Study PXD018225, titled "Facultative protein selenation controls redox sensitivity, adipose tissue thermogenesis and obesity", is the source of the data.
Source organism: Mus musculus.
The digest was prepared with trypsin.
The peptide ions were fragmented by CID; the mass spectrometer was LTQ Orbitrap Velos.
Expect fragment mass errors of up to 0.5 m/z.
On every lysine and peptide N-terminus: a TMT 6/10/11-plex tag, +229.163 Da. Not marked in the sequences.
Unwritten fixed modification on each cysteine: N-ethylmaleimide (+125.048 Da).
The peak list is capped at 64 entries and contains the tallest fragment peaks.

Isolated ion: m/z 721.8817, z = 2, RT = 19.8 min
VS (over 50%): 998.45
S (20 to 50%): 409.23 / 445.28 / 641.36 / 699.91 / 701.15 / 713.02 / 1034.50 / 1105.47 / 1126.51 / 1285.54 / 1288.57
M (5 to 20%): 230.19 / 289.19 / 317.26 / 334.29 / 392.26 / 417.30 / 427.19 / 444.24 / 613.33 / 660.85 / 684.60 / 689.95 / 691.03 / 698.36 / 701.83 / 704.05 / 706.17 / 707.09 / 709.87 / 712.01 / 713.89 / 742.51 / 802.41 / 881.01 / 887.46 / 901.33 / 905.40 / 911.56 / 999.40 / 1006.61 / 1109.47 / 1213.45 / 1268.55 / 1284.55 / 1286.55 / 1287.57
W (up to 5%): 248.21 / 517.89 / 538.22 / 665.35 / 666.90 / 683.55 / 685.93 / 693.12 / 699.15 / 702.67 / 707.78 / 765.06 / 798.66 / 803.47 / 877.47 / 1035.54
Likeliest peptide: SQPVTYEAYR, 99%
Formula: C62[13C]4H100N15[15N]O20
Mass error: +5.8 ppm
Explained intensity: 61%
Backbone bonds with an ion: 9 of 9
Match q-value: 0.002
From protein: Bcl-2-like protein 13 (Bcl2l13, P59017)
Residues: 125-134
Species: Mus musculus
Cleavage: one end was not made by the enzyme
Residues whose order the peaks leave open: none
What each peak is: 998.45 (y8), 1034.50 (b7), 713.02 (parent-H2O 2+), 445.28 (b2), 1105.47 (b8), 409.23 (y3), 641.36 (b4), 1126.51 (y9), 1268.55 (b9), 317.26 (b1), 742.51 (b5), 905.40 (b6), 802.41 (y6), 417.30 (a2), 999.40 (y8 isotope), 887.46 (b6-H2O), 901.33 (y7), 427.19 (b2-H2O), 392.26 (y3-NH3), 1109.47 (y9-NH3), 613.33 (a4), 289.19 (a1), 1006.61 (a7), 877.47 (a6), 1035.54 (b7 isotope), 538.22 (y4), 803.47 (y6 isotope)